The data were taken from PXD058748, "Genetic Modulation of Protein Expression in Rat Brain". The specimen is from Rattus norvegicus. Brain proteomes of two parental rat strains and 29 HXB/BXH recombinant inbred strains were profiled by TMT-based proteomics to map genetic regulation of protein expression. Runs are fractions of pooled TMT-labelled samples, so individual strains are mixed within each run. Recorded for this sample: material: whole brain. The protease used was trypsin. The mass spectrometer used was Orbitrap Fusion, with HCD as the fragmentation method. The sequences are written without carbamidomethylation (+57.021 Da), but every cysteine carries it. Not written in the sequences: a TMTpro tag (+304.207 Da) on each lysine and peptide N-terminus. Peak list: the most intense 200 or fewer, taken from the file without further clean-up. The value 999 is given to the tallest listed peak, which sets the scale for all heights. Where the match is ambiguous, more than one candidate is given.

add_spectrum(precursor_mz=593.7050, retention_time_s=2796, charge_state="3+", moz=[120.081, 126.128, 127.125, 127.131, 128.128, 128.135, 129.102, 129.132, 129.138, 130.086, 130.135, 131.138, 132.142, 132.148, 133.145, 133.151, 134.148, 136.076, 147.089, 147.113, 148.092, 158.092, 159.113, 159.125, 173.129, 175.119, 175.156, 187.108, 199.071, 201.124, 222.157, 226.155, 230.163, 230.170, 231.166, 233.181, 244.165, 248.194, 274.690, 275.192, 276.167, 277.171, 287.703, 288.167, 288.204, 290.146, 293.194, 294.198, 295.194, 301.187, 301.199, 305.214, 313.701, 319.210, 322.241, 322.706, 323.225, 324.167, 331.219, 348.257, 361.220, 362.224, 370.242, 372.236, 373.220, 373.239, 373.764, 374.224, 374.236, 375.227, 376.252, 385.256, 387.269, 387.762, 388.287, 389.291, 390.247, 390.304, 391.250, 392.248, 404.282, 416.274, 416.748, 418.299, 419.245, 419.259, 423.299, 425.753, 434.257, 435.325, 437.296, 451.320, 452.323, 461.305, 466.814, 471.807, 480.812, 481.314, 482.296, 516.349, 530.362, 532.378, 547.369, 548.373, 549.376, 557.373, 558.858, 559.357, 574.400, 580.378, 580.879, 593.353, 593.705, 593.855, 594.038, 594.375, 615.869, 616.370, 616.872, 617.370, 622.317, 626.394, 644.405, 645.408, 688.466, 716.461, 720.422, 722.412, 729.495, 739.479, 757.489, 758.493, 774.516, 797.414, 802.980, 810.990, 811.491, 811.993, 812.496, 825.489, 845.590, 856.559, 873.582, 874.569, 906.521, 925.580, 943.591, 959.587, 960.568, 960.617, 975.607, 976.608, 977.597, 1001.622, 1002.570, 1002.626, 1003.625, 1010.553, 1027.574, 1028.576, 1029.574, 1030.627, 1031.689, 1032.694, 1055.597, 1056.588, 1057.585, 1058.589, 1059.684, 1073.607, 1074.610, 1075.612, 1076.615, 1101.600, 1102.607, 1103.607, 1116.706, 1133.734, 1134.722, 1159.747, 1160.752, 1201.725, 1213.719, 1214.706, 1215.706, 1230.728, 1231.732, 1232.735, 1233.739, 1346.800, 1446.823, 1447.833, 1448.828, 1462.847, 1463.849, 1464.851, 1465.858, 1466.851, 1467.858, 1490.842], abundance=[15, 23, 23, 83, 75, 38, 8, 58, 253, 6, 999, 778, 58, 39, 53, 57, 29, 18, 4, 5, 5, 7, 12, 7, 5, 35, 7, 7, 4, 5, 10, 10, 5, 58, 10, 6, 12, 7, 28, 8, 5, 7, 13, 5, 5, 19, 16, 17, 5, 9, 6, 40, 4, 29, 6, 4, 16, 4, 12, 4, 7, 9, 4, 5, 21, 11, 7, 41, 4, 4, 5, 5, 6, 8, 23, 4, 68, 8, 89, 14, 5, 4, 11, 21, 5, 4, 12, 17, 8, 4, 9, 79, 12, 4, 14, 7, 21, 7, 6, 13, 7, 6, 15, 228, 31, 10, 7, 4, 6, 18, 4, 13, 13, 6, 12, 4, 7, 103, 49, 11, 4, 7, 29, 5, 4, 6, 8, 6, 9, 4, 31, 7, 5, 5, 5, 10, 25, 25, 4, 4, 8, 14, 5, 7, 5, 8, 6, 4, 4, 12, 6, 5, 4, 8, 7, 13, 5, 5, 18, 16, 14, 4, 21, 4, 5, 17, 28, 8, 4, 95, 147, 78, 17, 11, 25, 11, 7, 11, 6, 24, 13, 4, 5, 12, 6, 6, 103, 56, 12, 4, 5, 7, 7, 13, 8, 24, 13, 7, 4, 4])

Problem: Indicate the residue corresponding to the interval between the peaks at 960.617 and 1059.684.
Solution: Gap: 99.067 | Match: valine (V) | Residue mass: 99.068

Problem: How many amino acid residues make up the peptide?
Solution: 11 residues in total.

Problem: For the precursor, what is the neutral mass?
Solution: 1778.093 Da, i.e. (m/z − 1.00728) × 3.

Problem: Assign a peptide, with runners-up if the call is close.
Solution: LRSIVSVGDPK
Confidence in the match: confident
Also possible: -

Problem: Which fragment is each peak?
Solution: tag reporter 126.128, tag reporter 127.125, tag reporter 127.131, tag reporter 128.128, tag reporter 128.135, tag reporter 129.132, tag reporter 129.138, tag reporter 130.135, tag reporter 131.138, tag reporter 132.142, tag reporter 132.148, tag reporter 133.145, tag reporter 133.151, tag reporter 134.148, y2^2 274.690, y2^2 isotope 275.192, b2^2 287.703, b2^2 isotope 288.204, whole tag 305.214, b3-NH3^2 322.706, b3^2 331.219, b4^2 387.762, a1 390.304, b1 418.299, b5^2 437.296, y1 451.320, y1 isotope 452.323, b6-H2O^2 471.807, b6^2 480.812, b6^2 isotope 481.314, y2-H2O 530.362, y2 548.373, y2 isotope 549.376, b2-NH3 557.373, b8^2 558.858, b8^2 isotope 559.357, b2 574.400, prec^3 593.705, prec^3 isotope 594.038, prec^3 2nd isotope 594.375, b9^2 616.370, b9^2 isotope 616.872, b9^2 2nd isotope 617.370, b3-NH3 644.405, b3-NH3 isotope 645.408, y4 720.422, b4-NH3 757.489, b4-NH3 isotope 758.493, b4 774.516, a5 845.590, b5-NH3 856.559, b5 873.582, y6 906.521, b6-NH3 943.591, b6 960.617, a7 1031.689, a7 isotope 1032.694, b7 1059.684, b8 1116.706, b9-H2O 1213.719, b9-NH3 1214.706, b9-NH3 isotope 1215.706, b9 1231.732, b9 isotope 1232.735, b9 2nd isotope 1233.739

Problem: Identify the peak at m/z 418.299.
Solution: The ion b1 gives the peak at m/z 418.299; it corresponds to the first residue (L), charge 1+.

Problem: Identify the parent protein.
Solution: Serine/threonine-protein kinase PAK 1 (Pak1, P35465), residues 256 to 266; the same sequence is also encoded elsewhere (other genes: 1).

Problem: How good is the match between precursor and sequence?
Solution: The calculated m/z comes out at 593.7043, for an error of +1.2 ppm.